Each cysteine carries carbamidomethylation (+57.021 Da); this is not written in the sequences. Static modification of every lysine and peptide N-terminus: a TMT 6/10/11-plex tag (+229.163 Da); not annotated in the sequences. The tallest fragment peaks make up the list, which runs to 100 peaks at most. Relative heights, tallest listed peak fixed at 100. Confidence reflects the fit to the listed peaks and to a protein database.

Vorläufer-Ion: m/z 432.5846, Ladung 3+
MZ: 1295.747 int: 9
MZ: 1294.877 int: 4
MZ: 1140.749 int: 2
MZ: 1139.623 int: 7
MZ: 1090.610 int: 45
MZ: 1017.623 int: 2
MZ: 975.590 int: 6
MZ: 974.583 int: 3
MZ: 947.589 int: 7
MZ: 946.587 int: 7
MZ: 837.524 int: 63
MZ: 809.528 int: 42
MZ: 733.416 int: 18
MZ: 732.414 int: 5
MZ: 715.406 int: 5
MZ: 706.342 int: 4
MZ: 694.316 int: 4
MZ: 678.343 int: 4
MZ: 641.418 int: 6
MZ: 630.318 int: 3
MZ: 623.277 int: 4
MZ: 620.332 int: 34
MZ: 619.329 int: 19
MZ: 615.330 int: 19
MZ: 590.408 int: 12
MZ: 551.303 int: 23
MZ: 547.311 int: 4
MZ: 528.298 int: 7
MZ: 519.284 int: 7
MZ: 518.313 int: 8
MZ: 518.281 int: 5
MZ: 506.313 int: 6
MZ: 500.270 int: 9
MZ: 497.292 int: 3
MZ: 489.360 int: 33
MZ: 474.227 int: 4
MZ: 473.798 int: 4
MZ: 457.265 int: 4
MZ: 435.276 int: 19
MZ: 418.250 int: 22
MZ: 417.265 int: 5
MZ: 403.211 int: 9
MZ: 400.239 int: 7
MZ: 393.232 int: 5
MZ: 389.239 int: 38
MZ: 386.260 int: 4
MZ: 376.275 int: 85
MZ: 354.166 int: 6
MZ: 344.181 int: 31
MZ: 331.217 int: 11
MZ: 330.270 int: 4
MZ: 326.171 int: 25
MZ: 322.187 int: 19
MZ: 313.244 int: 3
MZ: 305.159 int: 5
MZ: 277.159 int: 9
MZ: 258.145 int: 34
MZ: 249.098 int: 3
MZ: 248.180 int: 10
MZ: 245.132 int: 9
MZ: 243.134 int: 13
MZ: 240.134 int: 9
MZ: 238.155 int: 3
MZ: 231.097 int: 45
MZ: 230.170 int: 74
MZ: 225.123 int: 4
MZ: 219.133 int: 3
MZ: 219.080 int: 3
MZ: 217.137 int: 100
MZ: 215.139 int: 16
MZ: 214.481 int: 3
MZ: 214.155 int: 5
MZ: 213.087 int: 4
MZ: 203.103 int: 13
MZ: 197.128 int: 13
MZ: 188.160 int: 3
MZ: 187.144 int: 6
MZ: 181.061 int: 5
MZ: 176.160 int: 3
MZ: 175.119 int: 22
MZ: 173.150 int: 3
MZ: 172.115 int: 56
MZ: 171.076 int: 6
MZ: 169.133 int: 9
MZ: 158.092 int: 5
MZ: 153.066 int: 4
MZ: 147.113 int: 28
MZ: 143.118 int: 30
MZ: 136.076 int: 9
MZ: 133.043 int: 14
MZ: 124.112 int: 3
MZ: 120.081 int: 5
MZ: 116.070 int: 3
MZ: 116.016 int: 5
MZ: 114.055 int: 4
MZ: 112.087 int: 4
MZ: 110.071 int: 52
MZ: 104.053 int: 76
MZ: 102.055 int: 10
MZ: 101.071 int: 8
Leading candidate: TSQCTLK 90%
Mods: only the fixed ones
Formula: C49[13C]8H100N12[15N]2O17S
Calculated mass: 1294.7321 Da
Mass error: -0.1 ppm
Bond coverage: 5 of 6
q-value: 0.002
Protein: Apolipoprotein B-100 (APOB, P04114)
Location: 94-100
Organism: Homo sapiens
Measured neutral mass: 1294.732 Da
Order not fixed by the main ion series: Q3-C4
Peak annotations:
  376.275 y1
  489.360 y2
  590.408 y3
  331.217 b1
  418.250 b2
  706.342 b4
  733.416 y4-NH3
  400.239 b2-H2O
  528.298 b3-H2O
  518.313 a3
  678.343 a4
  1295.747 prec
  101.071 imm(Q)
  133.043 imm(C(cam))
  230.170 intact tag

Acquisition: organism=Homo sapiens. The sample: material: esophageal biopsy; multiplexed: Barrett's esophagus, paired adjacent normal and non-Barrett's control biopsies. Proteolysis was carried out with trypsin. Acquired on Q Exactive HF-X. Fragments with a clear isotope pattern were recalculated as singly charged ions.